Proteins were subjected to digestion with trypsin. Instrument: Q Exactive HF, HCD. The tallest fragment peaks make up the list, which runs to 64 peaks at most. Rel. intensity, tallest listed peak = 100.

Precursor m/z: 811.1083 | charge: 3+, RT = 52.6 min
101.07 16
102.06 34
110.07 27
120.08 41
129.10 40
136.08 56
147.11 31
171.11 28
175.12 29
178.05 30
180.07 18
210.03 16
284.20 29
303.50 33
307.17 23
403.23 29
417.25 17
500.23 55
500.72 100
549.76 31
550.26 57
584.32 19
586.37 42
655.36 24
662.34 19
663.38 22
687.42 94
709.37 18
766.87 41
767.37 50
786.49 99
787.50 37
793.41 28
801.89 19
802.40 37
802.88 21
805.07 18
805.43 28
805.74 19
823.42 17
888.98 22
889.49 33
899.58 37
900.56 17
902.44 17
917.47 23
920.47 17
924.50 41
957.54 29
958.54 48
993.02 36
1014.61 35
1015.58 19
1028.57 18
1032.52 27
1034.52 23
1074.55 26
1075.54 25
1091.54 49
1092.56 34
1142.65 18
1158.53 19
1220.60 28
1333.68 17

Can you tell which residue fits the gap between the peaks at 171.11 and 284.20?
Difference 113.09, in line with leucine or isoleucine (L/I) (residue mass 113.08).

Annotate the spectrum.
y1 = 175.12, y5 = 586.37, y6 = 687.42, y7 = 786.49, y8 = 899.58, y9 = 1014.61, y10 = 1142.65, y15++ = 888.98, y16++ = 924.50, y17++ = 993.02, y18++ = 1074.55, b2 = 171.11, b3 = 284.20, b5 = 584.32, b6 = 655.36, b8 = 917.47, b9 = 1032.52, b12++ = 709.37, b13++ = 766.87, b14++ = 823.42, a8 = 889.49, parent-NH3+++ = 805.43, immonium Q = 101.07, immonium E = 102.06, immonium H = 110.07, immonium Y = 136.08, b13++ isotope = 767.37

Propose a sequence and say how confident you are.
#1 GLIYHAYVDKEQDIVTGIIQR	99%

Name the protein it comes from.
Transcription termination/antitermination protein NusA (nusA, A0ABT6TH69, Cohnella hashimotonis), residues 124 to 144.

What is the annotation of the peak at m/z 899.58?
The annotation at m/z 899.58 is y8, which stands for the last 8 residues (IVTGIIQR), charge 1+.

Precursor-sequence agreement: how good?
m/z calculated: 811.1042. Resulting error: +5.1 ppm.